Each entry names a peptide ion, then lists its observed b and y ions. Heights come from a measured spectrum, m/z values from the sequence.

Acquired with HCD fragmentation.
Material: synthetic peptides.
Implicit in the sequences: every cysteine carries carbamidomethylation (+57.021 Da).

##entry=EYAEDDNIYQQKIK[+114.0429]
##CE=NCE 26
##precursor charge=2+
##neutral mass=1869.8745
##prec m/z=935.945
| M/Z | Rel. Int. | ion |
| :--- | :--- | :--- |
| 261.156 | 659 | y1 |
| 293.113 | 160 | b2 |
| 364.150 | 120 | b3 |
| 374.240 | 350 | y2 |
| 493.193 | 70 | b4 |
| 502.335 | 400 | y3 |
| 608.220 | 50 | b5 |
| 630.393 | 280 | y4 |
| 632.338 | 20 | y9++ |
| 689.852 | 40 | y10++ |
| 723.247 | 60 | b6 |
| 749.328 | 10 | b12++ |
| 754.373 | 110 | y11++ |
| 758.452 | 330 | y5 |
| 789.892 | 280 | y12++ |
| 805.870 | 10 | b13++ |
| 837.290 | 100 | b7 |
| 871.423 | 70 | y13++ |
| 921.515 | 999 | y6 |
| 950.374 | 260 | b8 |
| 1034.599 | 170 | y7 |
| 1113.437 | 70 | b9 |
| 1148.642 | 150 | y8 |
| 1241.496 | 50 | b10 |
| 1263.669 | 140 | y9 |
| 1369.554 | 60 | b11 |
| 1378.696 | 210 | y10 |
| 1497.649 | 30 | b12 |
| 1507.739 | 100 | y11 |
| 1578.776 | 80 | y12 |
| 1610.733 | 140 | b13 |
//

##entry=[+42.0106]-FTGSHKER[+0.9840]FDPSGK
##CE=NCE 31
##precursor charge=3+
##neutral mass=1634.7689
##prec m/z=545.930
| M/Z | Rel. Int. | ion |
| :--- | :--- | :--- |
| 147.113 | 40 | y1 |
| 204.134 | 100 | y2 |
| 291.134 | 40 | b2 |
| 291.166 | 60 | y3 |
| 325.661 | 20 | y6++ |
| 348.155 | 10 | b3 |
| 388.219 | 999 | y4 |
| 415.196 | 10 | b7++ |
| 503.246 | 70 | y5 |
| 532.772 | 20 | y9++ |
| 572.246 | 20 | b5 |
| 601.302 | 60 | y10++ |
| 624.786 | 80 | b10++ |
| 644.818 | 50 | y11++ |
| 650.314 | 180 | y6 |
| 673.328 | 120 | y12++ |
| 700.341 | 20 | b6 |
| 723.852 | 180 | y13++ |
| 829.384 | 20 | b7 |
| 936.442 | 30 | y8 |
| 1064.537 | 10 | y9 |
//

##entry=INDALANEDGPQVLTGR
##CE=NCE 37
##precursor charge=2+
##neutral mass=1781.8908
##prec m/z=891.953
| M/Z | Rel. Int. | ion |
| :--- | :--- | :--- |
| 175.119 | 100 | y1 |
| 228.134 | 120 | b2 |
| 232.140 | 130 | y2 |
| 333.188 | 210 | y3 |
| 343.161 | 450 | b3 |
| 414.198 | 240 | b4 |
| 446.272 | 280 | y4 |
| 527.282 | 20 | b5 |
| 545.341 | 80 | y5 |
| 673.399 | 10 | y6 |
| 770.452 | 130 | y7 |
| 827.473 | 999 | y8 |
| 942.500 | 220 | y9 |
| 1071.543 | 130 | y10 |
| 1185.586 | 260 | y11 |
| 1256.623 | 370 | y12 |
| 1369.707 | 100 | y13 |
| 1440.744 | 30 | y14 |
| 1555.771 | 30 | y15 |
//

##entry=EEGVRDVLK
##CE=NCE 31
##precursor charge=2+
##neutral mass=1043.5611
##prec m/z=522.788
| M/Z | Rel. Int. | ion |
| :--- | :--- | :--- |
| 147.113 | 939 | y1 |
| 259.092 | 100 | b2 |
| 260.197 | 250 | y2 |
| 316.114 | 30 | b3 |
| 343.659 | 20 | b6++ |
| 359.265 | 250 | y3 |
| 393.193 | 60 | b7++ |
| 393.745 | 240 | y7++ |
| 458.267 | 270 | y8++ |
| 474.292 | 40 | y4 |
| 571.283 | 30 | b5 |
| 630.393 | 50 | y5 |
| 686.310 | 480 | b6 |
| 729.462 | 20 | y6 |
| 785.379 | 559 | b7 |
| 898.463 | 999 | b8 |
//

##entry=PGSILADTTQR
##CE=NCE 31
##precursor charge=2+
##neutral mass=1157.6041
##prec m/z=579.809
| M/Z | Rel. Int. | ion |
| :--- | :--- | :--- |
| 155.081 | 210 | b2 |
| 175.119 | 70 | y1 |
| 242.114 | 490 | b3 |
| 303.178 | 20 | y2 |
| 355.198 | 270 | b4 |
| 402.714 | 20 | y7++ |
| 404.225 | 20 | y3 |
| 468.282 | 80 | b5 |
| 505.273 | 280 | y4 |
| 620.300 | 330 | y5 |
| 654.346 | 20 | b7 |
| 691.337 | 909 | y6 |
| 804.421 | 999 | y7 |
| 917.505 | 170 | y8 |
| 1004.537 | 300 | y9 |
| 1061.559 | 410 | y10 |
//

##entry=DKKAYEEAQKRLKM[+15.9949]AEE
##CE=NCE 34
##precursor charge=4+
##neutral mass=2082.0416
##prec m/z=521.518
| M/Z | Rel. Int. | ion |
| :--- | :--- | :--- |
| 148.060 | 999 | y1 |
| 244.129 | 184 | b2 |
| 277.103 | 31 | y2 |
| 303.666 | 77 | b5++ |
| 368.187 | 77 | b6++ |
| 372.224 | 61 | b3 |
| 432.709 | 61 | b7++ |
| 443.261 | 108 | b4 |
| 450.234 | 61 | y11+++ |
| 510.779 | 61 | y8++ |
| 530.298 | 46 | b13+++ |
| 547.603 | 31 | y13+++ |
| 571.282 | 61 | y14+++ |
| 574.808 | 92 | y9++ |
| 596.304 | 15 | b10++ |
| 602.989 | 77 | b15+++ |
| 606.325 | 46 | b5 |
| 610.327 | 246 | y10++ |
| 613.980 | 215 | y15+++ |
| 646.003 | 138 | b16+++ |
| 674.354 | 15 | b11++ |
| 674.848 | 230 | y11++ |
| 735.367 | 46 | b6 |
| 739.369 | 138 | y12++ |
| 794.944 | 15 | b13++ |
| 820.901 | 31 | y13++ |
| 856.420 | 46 | y14++ |
| 864.410 | 15 | b7 |
//